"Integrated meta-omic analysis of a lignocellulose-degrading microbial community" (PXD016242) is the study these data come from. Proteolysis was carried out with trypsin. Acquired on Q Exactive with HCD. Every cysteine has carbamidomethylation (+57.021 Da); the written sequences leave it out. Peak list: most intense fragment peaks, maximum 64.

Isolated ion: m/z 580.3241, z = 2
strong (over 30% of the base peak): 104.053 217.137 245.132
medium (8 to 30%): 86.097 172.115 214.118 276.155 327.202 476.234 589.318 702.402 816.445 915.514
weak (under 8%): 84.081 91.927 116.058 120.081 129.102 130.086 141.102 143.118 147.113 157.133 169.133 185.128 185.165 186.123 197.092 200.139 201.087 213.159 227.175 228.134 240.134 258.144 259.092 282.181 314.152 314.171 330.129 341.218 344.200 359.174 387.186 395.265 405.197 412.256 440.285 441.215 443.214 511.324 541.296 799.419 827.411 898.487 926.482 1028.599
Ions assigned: y1 = 147.113 | y2 = 276.155 | y3 = 405.197 | y4 = 476.234 | y5 = 589.318 | y6 = 702.402 | y7 = 816.445 | y8 = 915.514 | y9 = 1028.599 | b2 = 245.132 | b3 = 344.200 | y1-H2O = 129.102 | y1-NH3 = 130.086 | y2-H2O = 258.144 | y3-H2O = 387.186 | y7-NH3 = 799.419 | y8-NH3 = 898.487 | b4-NH3 = 441.215 | a2 = 217.137 | int. LA-CO = 157.133 | int. LA = 185.128 | int. LV-CO = 185.165 | int. VN-CO = 186.123 | int. NL-CO = 200.139 | int. AE = 201.087 | int. LV = 213.159 | int. VN = 214.118 | int. LL = 227.175 | int. NL = 228.134 | int. EE = 259.092 | int. LAE = 314.171 | int. LVN = 327.202 | int. AEE = 330.129 | int. NLL = 341.218 | int. NLLA = 412.256 | int. LVNL = 440.285 | int. LAEE = 443.214 | imm(K-NH3) = 84.081 | imm(L/I) = 86.097 | imm(M) = 104.053
Shortlist:
- MLVNLLAEEK, probability 0.99
Modifications: none
Molecular formula: C51H90N12O16S
Bond coverage: 9 of 9
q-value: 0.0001
Taxon: Acetivibrio thermocellus
Neutral mass: 1158.634 Da
Residues whose order the peaks leave open: none